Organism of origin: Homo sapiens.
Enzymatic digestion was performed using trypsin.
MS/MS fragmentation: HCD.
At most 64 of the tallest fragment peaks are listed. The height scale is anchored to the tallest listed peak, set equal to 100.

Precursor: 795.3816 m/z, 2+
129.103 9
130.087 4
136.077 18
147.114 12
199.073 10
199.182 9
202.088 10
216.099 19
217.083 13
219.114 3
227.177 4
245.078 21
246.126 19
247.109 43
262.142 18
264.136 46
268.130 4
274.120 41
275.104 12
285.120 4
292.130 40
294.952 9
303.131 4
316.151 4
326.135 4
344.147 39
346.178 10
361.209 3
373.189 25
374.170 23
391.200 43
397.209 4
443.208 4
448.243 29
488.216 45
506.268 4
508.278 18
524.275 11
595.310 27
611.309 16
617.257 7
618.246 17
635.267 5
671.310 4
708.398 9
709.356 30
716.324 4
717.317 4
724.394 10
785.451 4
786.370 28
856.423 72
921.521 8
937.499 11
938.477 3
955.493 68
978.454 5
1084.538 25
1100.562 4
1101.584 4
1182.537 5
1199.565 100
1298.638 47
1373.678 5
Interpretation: QYVN(+0.98)EVFNFSVDK - 99%
Mods: deamidation on N4
Molecular formula: C73H104N16O24
Explained intensity: 77%
Protein: Protein Aster-B (GRAMD1B, Q3KR37)
Position in protein: 375-387
Order taken from the database: Q1-Y2
Fragment matches:
y1-H2O 129.103
y1-NH3 130.087
immonium Y 136.077
y1 147.114
int. N(+0.98)E-CO 217.083
int. N(+0.98)E 245.078
y2 262.142
a2 264.136
b2-H2O 274.120
b2-NH3 275.104
b2 292.130
int. VN(+0.98)E-H2O 326.135
int. VN(+0.98)E 344.147
y6-H2O++ 346.178
y3 361.209
b3-H2O 373.189
b3-NH3 374.170
b3 391.200
y4 448.243
b4-H2O 488.216
y5 595.310
b5-H2O 617.257
b5-NH3 618.246
b5 635.267
y6 709.356
b6-H2O 716.324
b6-NH3 717.317
prec-H2O++ 786.370
y7 856.423
y8 955.493
y9 1084.538
y10-NH3 1182.537
y10 1199.565
y11 1298.638